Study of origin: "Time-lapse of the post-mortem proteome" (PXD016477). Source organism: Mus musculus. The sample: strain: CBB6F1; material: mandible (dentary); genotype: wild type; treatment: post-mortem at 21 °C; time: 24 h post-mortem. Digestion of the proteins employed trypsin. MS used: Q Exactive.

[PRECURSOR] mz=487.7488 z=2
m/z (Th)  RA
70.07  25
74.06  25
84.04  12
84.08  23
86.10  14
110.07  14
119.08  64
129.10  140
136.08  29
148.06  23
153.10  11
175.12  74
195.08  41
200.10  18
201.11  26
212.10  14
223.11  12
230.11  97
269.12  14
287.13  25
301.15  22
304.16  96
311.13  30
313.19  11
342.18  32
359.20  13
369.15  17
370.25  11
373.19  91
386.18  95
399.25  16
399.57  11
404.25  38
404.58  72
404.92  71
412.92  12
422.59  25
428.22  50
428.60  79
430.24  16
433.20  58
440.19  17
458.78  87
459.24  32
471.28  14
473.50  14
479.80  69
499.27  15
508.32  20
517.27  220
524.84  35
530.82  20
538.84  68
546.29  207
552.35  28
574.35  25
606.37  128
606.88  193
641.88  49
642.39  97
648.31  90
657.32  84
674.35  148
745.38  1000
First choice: TQAQLEER
Match confidence: very strong
Runners-up: n/a
Chemical formula: C39H67N13O16
Monoisotopic mass: 973.4829 Da
Mass error: +0.2 ppm
Bonds covered: 6 of 7
Taxon: Mus musculus
Precursor neutral mass: 973.483 Da
Termini: one end was not made by the enzyme
Identified fragments:
y4: 546.29
y5: 674.35
b2: 230.11
y2: 304.16
y5-NH3: 657.32
y1: 175.12
y3: 433.20
y7-H2O²⁺: 428.22
a1: 74.06
y2-NH3: 287.13
b3: 301.15
int QA: 200.10
imm. L/I: 86.10
b2-H2O: 212.10
imm. E-H2O: 84.04
int AQL: 313.19